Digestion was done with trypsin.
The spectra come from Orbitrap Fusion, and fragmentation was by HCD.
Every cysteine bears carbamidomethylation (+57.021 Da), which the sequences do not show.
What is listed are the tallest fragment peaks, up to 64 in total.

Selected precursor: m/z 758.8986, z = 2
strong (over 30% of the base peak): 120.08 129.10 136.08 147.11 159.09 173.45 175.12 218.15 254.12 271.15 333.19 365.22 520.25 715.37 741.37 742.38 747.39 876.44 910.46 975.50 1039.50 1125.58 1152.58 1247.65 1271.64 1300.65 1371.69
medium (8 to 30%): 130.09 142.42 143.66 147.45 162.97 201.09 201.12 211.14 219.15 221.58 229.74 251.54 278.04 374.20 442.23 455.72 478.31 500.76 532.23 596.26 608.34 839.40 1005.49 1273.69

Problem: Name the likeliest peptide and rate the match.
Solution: {"NRPPPNAYELFAK": 0.99}

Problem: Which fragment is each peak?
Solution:
147.11 → y1
218.15 → y2
365.22 → y3
478.31 → y4
271.15 → b2
747.39 → b7
374.20 → b7 2+
910.46 → b8
455.72 → b8 2+
1039.50 → b9
520.25 → b9 2+
1152.58 → b10
129.10 → y1-H2O
130.09 → y1-NH3
201.12 → y2-NH3
254.12 → b2-NH3
120.08 → immonium F
136.08 → immonium Y

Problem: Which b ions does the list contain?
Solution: b2, b7, b8, b9 and b10.